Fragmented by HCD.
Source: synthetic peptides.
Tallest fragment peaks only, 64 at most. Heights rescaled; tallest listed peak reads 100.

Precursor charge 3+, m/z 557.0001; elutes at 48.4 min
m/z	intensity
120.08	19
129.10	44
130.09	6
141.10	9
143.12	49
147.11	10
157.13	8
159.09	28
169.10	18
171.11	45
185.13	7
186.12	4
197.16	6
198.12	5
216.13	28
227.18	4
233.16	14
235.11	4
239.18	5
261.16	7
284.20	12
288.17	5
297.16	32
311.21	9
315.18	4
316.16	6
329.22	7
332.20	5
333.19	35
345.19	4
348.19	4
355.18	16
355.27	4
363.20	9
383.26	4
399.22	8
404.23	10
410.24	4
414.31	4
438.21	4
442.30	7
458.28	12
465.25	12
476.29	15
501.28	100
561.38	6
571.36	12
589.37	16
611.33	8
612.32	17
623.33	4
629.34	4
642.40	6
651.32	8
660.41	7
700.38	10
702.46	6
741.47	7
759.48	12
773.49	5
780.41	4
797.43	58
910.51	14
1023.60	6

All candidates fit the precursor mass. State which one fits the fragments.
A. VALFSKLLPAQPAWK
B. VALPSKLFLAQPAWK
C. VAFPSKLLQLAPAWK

(A)
The b and y ions that match come to 13 for A, 8 for B and 5 for C.

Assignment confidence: 99%
What each peak is: 120.08 = F immonium, 129.10 = y1-H2O, 130.09 = y1-NH3, 141.10 = int PA-CO, 143.12 = a2, 147.11 = y1, 157.13 = int AL-CO, 159.09 = W immonium, 169.10 = int PA, 171.11 = b2, 185.13 = int AL, 198.12 = int SK-H2O, 216.13 = int SK, 227.18 = int LL, 233.16 = int LF-CO, 235.11 = int FS, 261.16 = int LF, 284.20 = b3, 297.16 = int PAQ, 311.21 = int SKL-H2O, 315.18 = y2-H2O, 316.16 = y2-NH3, 329.22 = int SKL, 332.20 = int ALF, 333.19 = y2, 345.19 = int FSK-H2O, 348.19 = int LFS, 355.18 = int PAW, 355.27 = int KLL, 363.20 = int FSK, 399.22 = y7(2+), 404.23 = y3, 410.24 = int LPAQ, 442.30 = int SKLL, 465.25 = int PAQPA, 476.29 = int LFSK, 501.28 = y4, 612.32 = y5-NH3, 629.34 = y5, 651.32 = int PAQPAW, 700.38 = y6, 741.47 = b7-H2O, 759.48 = b7, 780.41 = y7-NH3, 797.43 = y7, 910.51 = y8, 1023.60 = y9